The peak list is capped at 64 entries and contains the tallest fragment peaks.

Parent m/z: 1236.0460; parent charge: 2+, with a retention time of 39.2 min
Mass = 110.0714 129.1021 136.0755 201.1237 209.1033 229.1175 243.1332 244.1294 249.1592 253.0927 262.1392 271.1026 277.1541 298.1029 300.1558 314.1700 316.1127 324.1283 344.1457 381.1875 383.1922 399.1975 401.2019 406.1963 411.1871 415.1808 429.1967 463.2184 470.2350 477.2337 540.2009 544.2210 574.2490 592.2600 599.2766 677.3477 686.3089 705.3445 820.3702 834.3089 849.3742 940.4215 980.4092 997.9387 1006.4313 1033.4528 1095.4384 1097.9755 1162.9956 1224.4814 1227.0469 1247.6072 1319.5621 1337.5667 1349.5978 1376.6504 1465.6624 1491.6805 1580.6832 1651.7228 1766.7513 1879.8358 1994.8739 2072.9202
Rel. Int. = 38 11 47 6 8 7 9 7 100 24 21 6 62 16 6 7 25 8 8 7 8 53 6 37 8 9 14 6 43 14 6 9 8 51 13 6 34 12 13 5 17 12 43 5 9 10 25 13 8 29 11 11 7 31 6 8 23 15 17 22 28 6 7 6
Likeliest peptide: YIEADIDADKLEDMYSEAHDK
Probability: 99%
PTMs: none
Elemental formula: C106H159N25O41S
Bond coverage: 19 of 20
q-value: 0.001
Measured neutral mass: 2470.077 Da
Residues whose order the peaks leave open: Y1-I2
Peak assignments: 249.16 = a2, 277.15 = b2, 399.20 = y3, 592.26 = b5, 136.08 = imm(Y), 470.24 = y4, 980.41 = y8, 110.07 = imm(H), 406.20 = b3, 686.31 = y6, 1337.57 = y11, 1224.48 = y10, 1766.75 = y15, 316.11 = internal-EAD, 1095.44 = y9, 253.09 = internal-HD, 1465.66 = y12, 1651.72 = y14, 262.14 = y2, 849.37 = y7, 1580.68 = y13, 298.10 = internal-EAD-H2O, 1491.68 = b13, 477.23 = b4, 429.20 = internal-IEAD, 1097.98 = y19++, 599.28 = y5, 820.37 = b7, 940.42 = y16++, 705.34 = b6, 129.10 = y1-H2O, 1227.05 = p-H2O++, 1247.61 = b11, 1033.45 = y18++, 1006.43 = b9, 415.18 = internal-ADID, 243.13 = internal-IE, 1376.65 = b12, 574.25 = b5-H2O, 209.10 = internal-AH, 1163.00 = b20++, 344.15 = internal-DID, 324.13 = internal-AHD, 1994.87 = y17, 1319.56 = y11-H2O, 381.19 = y3-H2O, 229.12 = internal-DI, 314.17 = internal-IEA, 244.13 = y2-H2O, 1879.84 = y16, 677.35 = a6, 201.12 = internal-DI-CO, 300.16 = internal-ADI, 997.94 = y17++

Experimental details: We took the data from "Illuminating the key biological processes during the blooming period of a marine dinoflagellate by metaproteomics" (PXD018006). Sample organism: Prorocentrum donghaiense. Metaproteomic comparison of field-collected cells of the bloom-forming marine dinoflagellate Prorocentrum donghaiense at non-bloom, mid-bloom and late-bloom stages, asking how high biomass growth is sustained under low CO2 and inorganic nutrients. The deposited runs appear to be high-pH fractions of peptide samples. Experimental condition: material: cells (field phytoplankton); setting: coastal sea, dinoflagellate bloom area; extract: tryptic peptides, high-pH reversed-phase fraction. The protease here was trypsin. Precursors were fragmented using HCD; instrument: Q Exactive HF.